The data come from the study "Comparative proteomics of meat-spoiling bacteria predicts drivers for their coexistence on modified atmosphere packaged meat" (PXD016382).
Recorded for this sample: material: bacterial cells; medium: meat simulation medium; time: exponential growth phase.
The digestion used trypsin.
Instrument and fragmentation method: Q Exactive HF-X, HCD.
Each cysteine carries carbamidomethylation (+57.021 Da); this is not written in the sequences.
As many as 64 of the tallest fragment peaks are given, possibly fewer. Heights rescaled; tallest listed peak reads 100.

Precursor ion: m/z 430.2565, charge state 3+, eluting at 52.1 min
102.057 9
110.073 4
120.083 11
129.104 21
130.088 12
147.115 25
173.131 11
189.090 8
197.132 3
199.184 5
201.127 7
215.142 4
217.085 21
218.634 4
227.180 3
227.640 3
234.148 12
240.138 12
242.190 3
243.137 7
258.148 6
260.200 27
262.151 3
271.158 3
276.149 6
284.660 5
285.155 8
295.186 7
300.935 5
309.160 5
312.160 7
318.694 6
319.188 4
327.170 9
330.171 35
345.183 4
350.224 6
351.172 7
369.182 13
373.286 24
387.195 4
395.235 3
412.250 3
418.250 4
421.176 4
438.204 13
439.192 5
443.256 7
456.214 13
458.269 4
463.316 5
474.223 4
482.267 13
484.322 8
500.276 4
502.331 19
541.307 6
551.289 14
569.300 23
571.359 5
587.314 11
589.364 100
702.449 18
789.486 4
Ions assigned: {"y1": 147.115, "y2": 260.200, "y3": 373.286, "y4": 502.331, "y5": 589.364, "y5++": 295.186, "y6": 702.449, "y7": 789.486, "b2": 258.148, "b3": 387.195, "b4": 500.276, "b5": 587.314, "y1-H2O": 129.104, "y1-NH3": 130.088, "y2-H2O": 242.190, "y4-H2O": 484.322, "y5-H2O": 571.359, "b2-H2O": 240.138, "b3-H2O": 369.182, "b4-H2O": 482.267, "b5-H2O": 569.300, "b5-H2O++": 285.155, "a1": 102.057, "int LS-CO": 173.131, "int SE-CO": 189.090, "int LL-CO": 199.184, "int LS": 201.127, "int EL-CO": 215.142, "int SE": 217.085, "int LL": 227.180, "int EL": 243.137, "int ELS-H2O": 312.160, "int ELS": 330.171, "int ELSL": 443.256, "int KELS": 458.269}
Matches: {"EKELSLSELLK": "near certain, 99%"}
Modified residues: none; Molecular formula: C57H101N13O20; Mass error: +14.8 ppm; Explained intensity: 74%; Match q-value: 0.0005; Protein: phosphomevalonate kinase (CKN69_06750, A0A4R9CIV8); Residues: 187-197; Species: Carnobacterium divergens